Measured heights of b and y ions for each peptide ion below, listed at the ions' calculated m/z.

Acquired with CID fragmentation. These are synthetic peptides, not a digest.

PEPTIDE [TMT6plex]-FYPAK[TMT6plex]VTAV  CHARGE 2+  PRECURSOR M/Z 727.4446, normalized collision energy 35
(377.239 440) = b1
(457.797 30) = y7++
(533.328 460) = b5++
(539.329 80) = y8++
(540.302 649) = b2
(582.863 729) = b6++
(633.387 999) = b7++
(637.355 30) = b3
(668.905 799) = b8++
(708.392 80) = b4
(746.497 80) = y5
(817.534 40) = y6
(914.587 979) = y7
(1065.650 20) = b5
(1077.651 430) = y8
(1164.718 20) = b6

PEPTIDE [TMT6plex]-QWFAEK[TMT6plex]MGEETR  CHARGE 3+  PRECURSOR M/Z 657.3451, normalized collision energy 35
(276.167 260) = y2
(358.229 90) = b1
(405.209 60) = y3
(534.252 10) = y4
(540.289 150) = y7++
(544.308 80) = b2
(591.273 30) = y5
(604.811 40) = y8++
(624.861 350) = b6++
(640.329 70) = y9++
(690.381 120) = b7++
(691.377 70) = b3
(713.864 100) = y10++
(718.892 90) = b8++
(722.314 40) = y6
(762.414 50) = b4
(783.413 430) = b9++
(806.903 280) = y11++
(847.934 999) = b10++
(891.456 80) = b5
(898.458 200) = b11++
(1208.614 10) = y8

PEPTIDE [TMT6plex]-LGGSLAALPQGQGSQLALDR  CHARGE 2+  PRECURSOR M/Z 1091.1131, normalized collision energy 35
(343.254 20) = b1
(400.276 20) = b2
(457.297 40) = b3
(474.267 20) = y4
(544.329 110) = b4
(587.351 20) = y5
(657.413 160) = b5
(715.410 10) = y6
(727.392 10) = y14++
(728.450 340) = b6
(799.488 649) = b7
(802.442 20) = y7
(859.463 70) = y8
(912.572 659) = b8
(987.522 10) = y9
(1009.624 10) = b9
(1044.543 90) = y10
(1137.683 40) = b10
(1172.602 20) = y11
(1194.704 10) = b11
(1269.655 999) = y12
(1322.763 40) = b12
(1379.784 10) = b13
(1382.739 190) = y13
(1453.776 140) = y14
(1466.816 10) = b14
(1524.813 110) = y15
(1594.875 10) = b15
(1637.897 30) = y16
(1707.959 30) = b16
(1724.929 20) = y17
(1778.996 10) = b17
(1781.950 20) = y18
(1838.972 60) = y19
(1892.080 10) = b18